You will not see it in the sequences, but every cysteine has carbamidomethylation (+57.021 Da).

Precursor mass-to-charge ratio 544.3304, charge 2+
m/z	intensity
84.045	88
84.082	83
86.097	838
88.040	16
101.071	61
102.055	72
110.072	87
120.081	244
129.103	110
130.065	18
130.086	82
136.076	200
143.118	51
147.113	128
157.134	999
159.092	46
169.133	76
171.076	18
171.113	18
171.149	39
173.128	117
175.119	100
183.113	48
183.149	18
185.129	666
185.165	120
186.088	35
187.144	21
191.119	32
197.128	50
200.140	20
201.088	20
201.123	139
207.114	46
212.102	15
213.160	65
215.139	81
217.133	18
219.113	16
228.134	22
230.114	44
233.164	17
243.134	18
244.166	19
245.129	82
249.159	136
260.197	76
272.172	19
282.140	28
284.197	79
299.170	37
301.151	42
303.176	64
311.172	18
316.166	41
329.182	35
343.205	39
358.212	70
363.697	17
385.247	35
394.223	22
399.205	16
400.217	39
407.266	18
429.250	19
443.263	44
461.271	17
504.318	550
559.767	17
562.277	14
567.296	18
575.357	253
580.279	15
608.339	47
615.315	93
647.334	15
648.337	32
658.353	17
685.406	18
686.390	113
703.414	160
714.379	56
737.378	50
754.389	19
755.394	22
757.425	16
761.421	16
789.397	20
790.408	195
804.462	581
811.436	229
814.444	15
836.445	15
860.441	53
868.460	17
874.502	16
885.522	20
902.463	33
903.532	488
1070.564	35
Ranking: {"AIVTQAPFLK": "99%"}
Molecular formula: C52H86N12O13; Theoretical neutral mass: 1086.6437 Da; Precursor error: +2.3 ppm; Share of listed intensity explained: 74%; Protein match: Phenylacetyl-CoA ligase (SMACR_04571, A0A8S9A748); Residues: 122-131; Protein's organism: Sordaria macrospora; Stretches of unproven order: A1-I2
Annotation: 157.134 is a2 | 86.097 is imm(L/I) | 185.129 is b2 | 804.462 is y7 | 504.318 is y4 | 903.532 is y8 | 575.357 is y5 | 120.081 is imm(F) | 811.436 is b8-NH3 | 703.414 is y6 | 201.123 is internal-VT | 147.113 is y1 | 185.165 is internal-IV-CO | 173.128 is internal-VT-CO | 686.390 is y6-NH3 | 129.103 is y1-H2O | 84.045 is imm(Q-NH3) | 84.082 is imm(K-NH3) | 130.086 is y1-NH3 | 245.129 is internal-PF | 284.197 is b3 | 260.197 is y2 | 358.212 is internal-PFL | 213.160 is internal-IV | 101.071 is imm(Q) | 183.113 is internal-VT-H2O | 443.263 is y8-H2O++ | 230.114 is internal-TQ | 301.151 is internal-TQA | 316.166 is internal-APF | 400.217 is internal-VTQA | 385.247 is b4 | 329.182 is internal-VTQ | 394.223 is y7-NH3++ | 885.522 is y8-H2O | 429.250 is internal-APFL | 311.172 is internal-VTQ-H2O | 217.133 is internal-PF-CO | 407.266 is y3 | 212.102 is internal-TQ-H2O

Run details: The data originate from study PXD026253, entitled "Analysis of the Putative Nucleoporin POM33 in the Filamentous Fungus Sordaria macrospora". The sample derives from Sordaria macrospora. Mycelium grown 3 d in liquid BMM; anti-TagRFP-T immunoprecipitation on Protein G Dynabeads; SDS-PAGE, lanes cut into 4 pieces, tryptic in-gel digestion, C18 StageTips; nanoLC C18 94 min gradient, Q Exactive HF, top10 HCD DDA; MaxQuant LFQ. The sample: material: mycelium; medium: biomalt maize medium (BMM), liquid; time: 3 days growth; extract: anti-TagRFP-T pulldown, in-gel tryptic digest. The digest was prepared with trypsin. MS instrument: Q Exactive HF. The peak lists were processed by MaxQuant, which moves fragments of known charge to their 1+ m/z.